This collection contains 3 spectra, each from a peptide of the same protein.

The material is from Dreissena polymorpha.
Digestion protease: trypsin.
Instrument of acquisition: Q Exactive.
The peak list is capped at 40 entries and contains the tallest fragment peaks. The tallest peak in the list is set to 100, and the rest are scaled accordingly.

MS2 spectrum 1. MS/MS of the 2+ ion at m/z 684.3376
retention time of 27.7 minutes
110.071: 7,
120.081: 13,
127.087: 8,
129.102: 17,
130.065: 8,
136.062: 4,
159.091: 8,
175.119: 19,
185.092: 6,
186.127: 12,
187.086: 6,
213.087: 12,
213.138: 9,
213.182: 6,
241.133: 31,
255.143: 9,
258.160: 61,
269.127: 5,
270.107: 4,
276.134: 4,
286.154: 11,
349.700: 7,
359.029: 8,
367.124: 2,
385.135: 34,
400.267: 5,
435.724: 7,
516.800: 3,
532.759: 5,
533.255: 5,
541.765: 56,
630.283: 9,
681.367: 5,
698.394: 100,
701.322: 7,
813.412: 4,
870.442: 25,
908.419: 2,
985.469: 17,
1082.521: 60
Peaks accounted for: 175.119 [y1], 400.267 [y3], 698.394 [y6], 349.700 [y6++], 813.412 [y7], 870.442 [y8], 435.724 [y8++], 985.469 [y9], 1082.521 [y10], 541.765 [y10++], 286.154 [b2], 681.367 [y6-NH3], 532.759 [y10-H2O++], 533.255 [y10-NH3++], 258.160 [a2], 185.092 [internal SP], 213.087 [internal PD], 270.107 [internal PDG], 385.135 [internal PDGD], 159.091 [Imm-W]
Best candidate: WVPDGDPNSPKR (0.99)

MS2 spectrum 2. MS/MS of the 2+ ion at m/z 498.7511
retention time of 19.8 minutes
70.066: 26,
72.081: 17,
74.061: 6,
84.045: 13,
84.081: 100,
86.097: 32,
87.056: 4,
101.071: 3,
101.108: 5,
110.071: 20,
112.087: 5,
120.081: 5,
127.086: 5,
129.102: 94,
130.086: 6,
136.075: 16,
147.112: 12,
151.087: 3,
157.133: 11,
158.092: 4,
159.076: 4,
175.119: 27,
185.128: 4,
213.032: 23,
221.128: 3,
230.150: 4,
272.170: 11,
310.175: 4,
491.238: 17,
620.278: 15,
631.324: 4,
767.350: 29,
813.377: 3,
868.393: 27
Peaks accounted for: 175.119 [y1], 491.238 [y4], 620.278 [y5], 767.350 [y6], 868.393 [y7], 230.150 [b2], 158.092 [y1-NH3], 101.108 [a1], 74.061 [Imm-T], 84.045 [Imm-E-H2O], 84.081 [Imm-K-NH3], 87.056 [Imm-N], 112.087 [Imm-R-NH3], 120.081 [Imm-F]
Best candidate: KTFEMANR (0.99)

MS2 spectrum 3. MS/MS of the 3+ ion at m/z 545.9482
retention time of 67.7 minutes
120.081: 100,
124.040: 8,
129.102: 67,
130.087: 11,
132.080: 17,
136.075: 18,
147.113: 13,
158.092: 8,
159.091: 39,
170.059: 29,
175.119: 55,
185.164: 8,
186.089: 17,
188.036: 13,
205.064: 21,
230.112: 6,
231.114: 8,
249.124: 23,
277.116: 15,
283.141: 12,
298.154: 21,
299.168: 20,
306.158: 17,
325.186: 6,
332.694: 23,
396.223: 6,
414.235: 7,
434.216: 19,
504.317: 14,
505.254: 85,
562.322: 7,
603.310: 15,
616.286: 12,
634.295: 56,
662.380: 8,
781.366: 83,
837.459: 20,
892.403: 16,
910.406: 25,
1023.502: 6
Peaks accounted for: 175.119 [y1], 306.158 [y2], 434.216 [y3], 505.254 [y4], 634.295 [y5], 781.366 [y6], 910.406 [y7], 158.092 [b2++], 616.286 [y5-H2O], 892.403 [y7-H2O], 298.154 [b2-NH3], 837.459 [b7-H2O], 186.089 [internal GQ], 249.124 [internal EF-CO], 277.116 [internal EF], 299.168 [internal IGQ], 120.081 [Imm-F], 159.091 [Imm-W]
Best candidate: WKIGQLEFEAQMR (0.99)

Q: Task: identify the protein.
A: Class II aldolase/adducin N-terminal domain-containing protein (DPMN_165753, A0A9D4ITJ5).

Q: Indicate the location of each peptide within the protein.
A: KTFEMANR (179-186), WKIGQLEFEAQMR (198-210), WVPDGDPNSPKR (308-319).

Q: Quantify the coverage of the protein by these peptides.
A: 33 out of 685 residues (5%).